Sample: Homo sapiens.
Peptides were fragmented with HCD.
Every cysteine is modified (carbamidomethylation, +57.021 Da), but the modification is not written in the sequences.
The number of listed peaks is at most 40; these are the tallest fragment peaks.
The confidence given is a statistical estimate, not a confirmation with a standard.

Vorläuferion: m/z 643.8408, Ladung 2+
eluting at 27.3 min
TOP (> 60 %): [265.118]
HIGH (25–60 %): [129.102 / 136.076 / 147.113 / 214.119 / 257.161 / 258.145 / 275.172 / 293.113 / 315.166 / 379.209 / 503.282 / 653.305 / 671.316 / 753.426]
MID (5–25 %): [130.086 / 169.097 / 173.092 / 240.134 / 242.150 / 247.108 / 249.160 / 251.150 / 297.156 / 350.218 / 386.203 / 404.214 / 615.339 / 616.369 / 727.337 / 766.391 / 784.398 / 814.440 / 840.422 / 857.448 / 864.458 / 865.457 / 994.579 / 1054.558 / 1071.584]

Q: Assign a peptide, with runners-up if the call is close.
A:
* EYLQHIVEQK (firm)

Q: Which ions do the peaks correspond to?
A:
- y_1-H2O, 129.102
- y_1-NH3, 130.086
- imm Y, 136.076
- y_1, 147.113
- internal LQ, 242.150
- internal HI, 251.150
- y_2-H2O, 257.161
- y_2-NH3, 258.145
- a_2, 265.118
- y_2, 275.172
- b_2, 293.113
- internal HIV, 350.218
- internal LQH, 379.209
- y_3-H2O, 386.203
- y_3, 404.214
- y_4, 503.282
- y_5, 616.369
- b_5-H2O, 653.305
- b_5, 671.316
- y_6, 753.426
- b_6-H2O, 766.391
- b_6, 784.398
- y_7-NH3, 864.458
- b_7-H2O, 865.457

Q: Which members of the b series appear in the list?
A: b2, b5 and b6.